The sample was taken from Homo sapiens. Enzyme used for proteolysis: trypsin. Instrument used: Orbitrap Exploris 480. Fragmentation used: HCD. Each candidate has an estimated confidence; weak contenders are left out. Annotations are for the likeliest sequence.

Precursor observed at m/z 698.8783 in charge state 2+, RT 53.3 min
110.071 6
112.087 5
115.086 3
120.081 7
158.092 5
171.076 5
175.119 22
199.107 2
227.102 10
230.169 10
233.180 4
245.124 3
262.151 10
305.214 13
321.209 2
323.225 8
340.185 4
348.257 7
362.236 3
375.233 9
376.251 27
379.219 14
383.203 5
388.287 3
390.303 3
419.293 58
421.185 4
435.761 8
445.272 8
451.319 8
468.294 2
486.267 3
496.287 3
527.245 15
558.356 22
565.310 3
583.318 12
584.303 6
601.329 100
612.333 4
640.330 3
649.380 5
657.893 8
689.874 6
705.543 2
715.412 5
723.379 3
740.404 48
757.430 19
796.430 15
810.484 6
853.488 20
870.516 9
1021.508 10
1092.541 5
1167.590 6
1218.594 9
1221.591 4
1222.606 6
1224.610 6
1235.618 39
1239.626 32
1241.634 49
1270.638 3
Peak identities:
imm(R-NH3) 112.087
y1-NH3 158.092
y1 175.119
internal-PE-CO 199.107
internal-PE 227.102
y2-NH3 245.124
y2 262.151
cleaved tag 305.214
internal-PEI 340.185
a1 348.257
y3 375.233
b1 376.251
y6^2 379.219
internal-RPE 383.203
internal-C(triox)IR 421.185
y7^2 435.761
y4-H2O 486.267
internal-IRPE 496.287
b2 527.245
y5-H2O 583.318
y5-NH3 584.303
y5 601.329
a3 612.333
b3 640.330
p-H2O^2 689.874
y6-NH3 740.404
y6 757.430
b4 796.430
y7-NH3 853.488
y7 870.516
y8 1021.508
Match: (tmtpro)-AC(triox)IRPEISR, very likely
Mods: a TMTpro tag on the N-terminus and trioxidation on C2 | Calculated mass: 1395.7465 Da | Intensity explained: 55% | Protein match: Alpha-1,3-mannosyl-glycoprotein 2-beta-N-acetylglucosaminyltransferase (MGAT1, P26572) | Protein's organism: Homo sapiens | Precursor neutral mass: 1395.742 Da | Order not fixed by the main ion series: P5-E6